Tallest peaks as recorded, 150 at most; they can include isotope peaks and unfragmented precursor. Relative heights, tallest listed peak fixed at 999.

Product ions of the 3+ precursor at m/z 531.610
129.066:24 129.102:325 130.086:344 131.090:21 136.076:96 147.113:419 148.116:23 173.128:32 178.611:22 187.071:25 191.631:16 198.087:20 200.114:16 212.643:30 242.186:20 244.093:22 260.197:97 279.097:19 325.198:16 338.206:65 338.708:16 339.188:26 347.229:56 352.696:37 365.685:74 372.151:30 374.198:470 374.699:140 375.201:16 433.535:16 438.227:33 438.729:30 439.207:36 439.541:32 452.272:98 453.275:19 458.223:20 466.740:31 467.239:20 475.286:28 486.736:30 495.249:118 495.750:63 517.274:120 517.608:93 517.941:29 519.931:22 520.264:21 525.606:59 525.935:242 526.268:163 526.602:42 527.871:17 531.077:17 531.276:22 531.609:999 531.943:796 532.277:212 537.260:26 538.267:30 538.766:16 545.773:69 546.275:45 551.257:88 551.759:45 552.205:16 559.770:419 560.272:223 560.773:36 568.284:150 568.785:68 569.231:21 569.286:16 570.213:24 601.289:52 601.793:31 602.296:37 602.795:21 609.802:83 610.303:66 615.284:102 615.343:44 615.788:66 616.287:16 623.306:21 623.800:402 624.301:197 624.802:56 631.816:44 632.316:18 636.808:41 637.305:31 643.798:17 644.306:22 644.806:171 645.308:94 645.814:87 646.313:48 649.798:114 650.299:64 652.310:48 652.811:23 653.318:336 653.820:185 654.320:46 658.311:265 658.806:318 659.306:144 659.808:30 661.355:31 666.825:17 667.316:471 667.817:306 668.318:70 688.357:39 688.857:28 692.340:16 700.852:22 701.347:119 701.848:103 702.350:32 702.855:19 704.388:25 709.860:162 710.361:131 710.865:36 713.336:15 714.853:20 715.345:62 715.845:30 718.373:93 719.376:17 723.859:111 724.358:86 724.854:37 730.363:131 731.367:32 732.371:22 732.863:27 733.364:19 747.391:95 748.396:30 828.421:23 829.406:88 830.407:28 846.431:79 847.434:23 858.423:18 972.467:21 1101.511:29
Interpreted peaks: 147.113 = y1; 260.197 = y2; 347.229 = y3; 475.286 = y4; 661.355 = y6; 718.373 = y7; 846.431 = y8; 200.114 = b1; 178.611 = b2++; 747.391 = b5; 374.198 = b5++; 438.227 = b6++; 466.740 = b7++; 495.249 = b8++; 559.770 = b9++; 623.800 = b10++; 667.316 = b11++; 723.859 = b12++; 129.102 = y1-H2O; 130.086 = y1-NH3; 242.186 = y2-H2O; 701.347 = y7-NH3; 828.421 = y8-H2O; 829.406 = y8-NH3; 688.357 = y12-H2O++; 338.206 = b2-H2O; 339.188 = b2-NH3; 452.272 = b3-NH3; 730.363 = b5-NH3; 365.685 = b5-NH3++; 858.423 = b6-NH3; 458.223 = b7-NH3++; 972.467 = b8-NH3; 486.736 = b8-NH3++; 1101.511 = b9-NH3; 551.257 = b9-NH3++; 615.284 = b10-NH3++; 658.311 = b11-H2O++; 658.806 = b11-NH3++; 714.853 = b12-H2O++; 715.345 = b12-NH3++; 525.606 = p-H2O+++; 525.935 = p-NH3+++; 531.609 = p+++; 187.071 = internal GE; 244.093 = internal DQ; 279.097 = internal YD; 372.151 = internal QGGE; 136.076 = Imm-Y; 131.090 = y1-NH3 iso1; 148.116 = y1 iso1; 374.699 = b5++ iso1; 375.201 = b5++ iso2; 438.729 = b6++ iso1; 453.275 = b3-NH3 iso1; 467.239 = b7++ iso1; 495.750 = b8++ iso1; 526.268 = p-NH3+++ iso1; 526.602 = p-NH3+++ iso2; 531.943 = p+++ iso1; 532.277 = p+++ iso2; 551.759 = b9-NH3++ iso1; 560.272 = b9++ iso1; 560.773 = b9++ iso2; 615.788 = b10-NH3++ iso1; 616.287 = b10-NH3++ iso2; 624.301 = b10++ iso1; 624.802 = b10++ iso2; 659.306 = b11-NH3++ iso1; 659.808 = b11-NH3++ iso2; 667.817 = b11++ iso1; 668.318 = b11++ iso2; 688.857 = y12-H2O++ iso1; 702.350 = y7-NH3 iso1; 715.845 = b12-NH3++ iso1; 719.376 = y7 iso1; 724.358 = b12++ iso1; 724.854 = b12++ iso2; 731.367 = b5-NH3 iso1; 732.371 = b5-NH3 iso2; 748.396 = b5 iso1; 830.407 = y8-NH3 iso1; 847.434 = y8 iso1
Call: [Carbamyl]-RRIYDQGGEQSLK
Posterior probability: 85%
Close rivals: another sequence or form (confidence 15%)
Mods: carbamylation on the N-terminus | Elemental formula: C66H109N23O23 | Theoretical neutral mass: 1591.8067 Da | Matched intensity: 74% | Backbone bonds with an ion: 10 of 12 | Protein match: DnaJ homolog subfamily A member 1 (LOC113500490, A0A7E5W8U8) | Location: 61-73 | Organism: Trichoplusia ni | Order taken from the database: I3-D5

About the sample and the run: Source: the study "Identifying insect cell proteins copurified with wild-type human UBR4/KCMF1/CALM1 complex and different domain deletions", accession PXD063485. Species sampled: Trichoplusia ni. Sample details: strain: High Five cells; material: purified recombinant human UBR4/KCMF1/CALM1 complex with copurified insect proteins; extract: HisTrap affinity and size-exclusion purification. Protease: trypsin. Tandem mass spectra were obtained on Orbitrap Exploris 480 by means of HCD fragmentation.